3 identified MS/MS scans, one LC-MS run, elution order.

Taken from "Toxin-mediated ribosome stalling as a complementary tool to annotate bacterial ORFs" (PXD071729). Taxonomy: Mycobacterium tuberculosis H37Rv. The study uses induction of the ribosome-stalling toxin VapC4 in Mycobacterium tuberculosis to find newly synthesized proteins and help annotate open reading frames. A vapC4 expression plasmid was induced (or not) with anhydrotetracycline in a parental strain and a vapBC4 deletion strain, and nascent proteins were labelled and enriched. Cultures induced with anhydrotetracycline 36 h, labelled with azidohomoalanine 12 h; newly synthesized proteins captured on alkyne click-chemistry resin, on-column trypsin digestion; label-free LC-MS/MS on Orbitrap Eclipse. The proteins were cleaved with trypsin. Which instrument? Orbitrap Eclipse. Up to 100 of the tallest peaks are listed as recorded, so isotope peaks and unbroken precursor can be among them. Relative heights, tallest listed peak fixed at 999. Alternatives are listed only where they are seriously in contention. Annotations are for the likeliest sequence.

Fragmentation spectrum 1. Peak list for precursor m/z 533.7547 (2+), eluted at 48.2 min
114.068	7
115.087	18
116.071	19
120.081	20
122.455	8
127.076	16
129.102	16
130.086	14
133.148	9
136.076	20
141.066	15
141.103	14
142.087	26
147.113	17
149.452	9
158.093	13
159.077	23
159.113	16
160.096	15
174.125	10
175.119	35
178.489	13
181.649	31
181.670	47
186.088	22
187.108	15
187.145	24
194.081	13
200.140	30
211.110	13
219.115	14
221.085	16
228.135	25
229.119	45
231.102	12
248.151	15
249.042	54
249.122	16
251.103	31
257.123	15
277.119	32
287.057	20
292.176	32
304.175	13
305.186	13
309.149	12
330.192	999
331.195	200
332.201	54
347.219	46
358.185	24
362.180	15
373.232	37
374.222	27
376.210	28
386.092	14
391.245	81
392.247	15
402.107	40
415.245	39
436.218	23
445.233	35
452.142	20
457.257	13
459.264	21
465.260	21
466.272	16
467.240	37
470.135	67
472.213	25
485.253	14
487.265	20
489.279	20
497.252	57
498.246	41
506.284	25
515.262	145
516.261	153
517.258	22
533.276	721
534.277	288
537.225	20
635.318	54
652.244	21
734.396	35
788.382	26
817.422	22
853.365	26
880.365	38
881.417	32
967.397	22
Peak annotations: y1 at 175.119, y5 at 635.318, y6 at 734.396, y7 at 881.417, b2 at 186.088, y4-H2O at 516.261, y7-CH4SO at 817.422, a2 at 158.093
Candidate sequences:
1. GQM(ox)VTMLDR [high, 90%]
Calculated monoisotopic mass: 1065.4947 Da
Cleavages seen: 4 of 8
Residues whose order the peaks leave open: G1-Q2, T5-D8

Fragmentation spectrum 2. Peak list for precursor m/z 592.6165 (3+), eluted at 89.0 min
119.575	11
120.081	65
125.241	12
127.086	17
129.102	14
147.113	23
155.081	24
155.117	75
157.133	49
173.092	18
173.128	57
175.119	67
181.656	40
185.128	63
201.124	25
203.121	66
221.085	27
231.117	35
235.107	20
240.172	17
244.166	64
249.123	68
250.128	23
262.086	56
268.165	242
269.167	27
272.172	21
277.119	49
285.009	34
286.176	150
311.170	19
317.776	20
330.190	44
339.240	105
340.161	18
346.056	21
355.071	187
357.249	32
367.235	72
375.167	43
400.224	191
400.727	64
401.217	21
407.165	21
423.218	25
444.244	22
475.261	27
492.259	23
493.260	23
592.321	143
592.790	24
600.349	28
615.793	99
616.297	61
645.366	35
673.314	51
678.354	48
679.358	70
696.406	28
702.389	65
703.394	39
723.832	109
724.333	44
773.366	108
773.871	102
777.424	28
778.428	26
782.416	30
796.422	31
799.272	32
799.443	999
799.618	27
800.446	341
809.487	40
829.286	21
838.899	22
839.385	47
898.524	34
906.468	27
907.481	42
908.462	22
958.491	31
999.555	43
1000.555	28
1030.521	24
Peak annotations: y1 at 175.119, y7++ at 423.218, y11++ at 615.793, y12++ at 673.314, y13++ at 723.832, y14++ at 773.366, y15++ at 838.899, b2 at 231.117, b3 at 330.190, a2 at 203.121, y11++ isotope at 616.297, y13++ isotope at 724.333, y14++ isotope at 773.871
Candidate sequences:
1. VMVTDGVNDRQEEAGR [high, 90%]
Calculated monoisotopic mass: 1774.8268 Da
Cleavages seen: 7 of 15
Residues whose order the peaks leave open: G6-D9, R10-G15
Further peaks fit a co-eluting peptide: M(ox)NIIANPGIPK, charge 2, m/z 592.33; its peaks: y1 at 147.113, y2 at 244.166, b2 at 262.086, y3 at 357.249, b3 at 375.167, y7 at 696.406, y8 at 809.487

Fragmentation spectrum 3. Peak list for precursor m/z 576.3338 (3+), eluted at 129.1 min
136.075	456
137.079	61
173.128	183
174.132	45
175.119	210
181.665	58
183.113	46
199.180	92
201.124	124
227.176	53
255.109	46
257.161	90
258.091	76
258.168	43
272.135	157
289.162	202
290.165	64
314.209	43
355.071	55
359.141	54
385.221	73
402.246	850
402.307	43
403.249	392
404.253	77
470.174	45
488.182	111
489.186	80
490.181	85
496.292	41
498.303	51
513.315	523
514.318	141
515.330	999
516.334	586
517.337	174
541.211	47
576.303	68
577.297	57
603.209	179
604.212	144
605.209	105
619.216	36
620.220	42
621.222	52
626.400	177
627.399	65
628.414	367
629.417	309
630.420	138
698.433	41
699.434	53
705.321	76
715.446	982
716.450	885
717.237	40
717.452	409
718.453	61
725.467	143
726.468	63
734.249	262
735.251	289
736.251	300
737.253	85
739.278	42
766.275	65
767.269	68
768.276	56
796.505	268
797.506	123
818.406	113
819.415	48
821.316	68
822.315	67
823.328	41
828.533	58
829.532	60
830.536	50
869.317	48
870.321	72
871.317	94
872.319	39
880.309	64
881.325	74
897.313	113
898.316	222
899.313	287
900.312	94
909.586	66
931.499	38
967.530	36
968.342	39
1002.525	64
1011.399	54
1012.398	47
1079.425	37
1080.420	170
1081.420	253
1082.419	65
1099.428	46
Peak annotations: y1 at 175.119, y4 at 513.315, y4++ at 257.161, y5 at 626.400, y6 at 725.467, y7 at 796.505, y8 at 909.586, b7 at 705.321, b8 at 818.406, b10 at 1002.525, y4-NH3 at 496.292, immonium Y at 136.075, immonium Y isotope at 137.079, y4 isotope at 514.318, y5 isotope at 627.399, y6 isotope at 726.468, y7 isotope at 797.506, b8 isotope at 819.415
Candidate sequences:
1. AGVEYGQLLAVLPLQR [very high, 99%]
Calculated monoisotopic mass: 1725.9778 Da
Cleavages seen: 7 of 15
Residues whose order the peaks leave open: A1-Q7, P13-Q15
Further peaks fit a co-eluting peptide: MPC(cam)TEDYLSLILNR, charge 3, m/z 575.62; its peaks: y2 at 289.162, y3 at 402.246, b4 at 490.181, y4 at 515.330, y5 at 628.414, y6 at 715.446, b6 at 734.249, y7 at 828.533, b7 at 897.313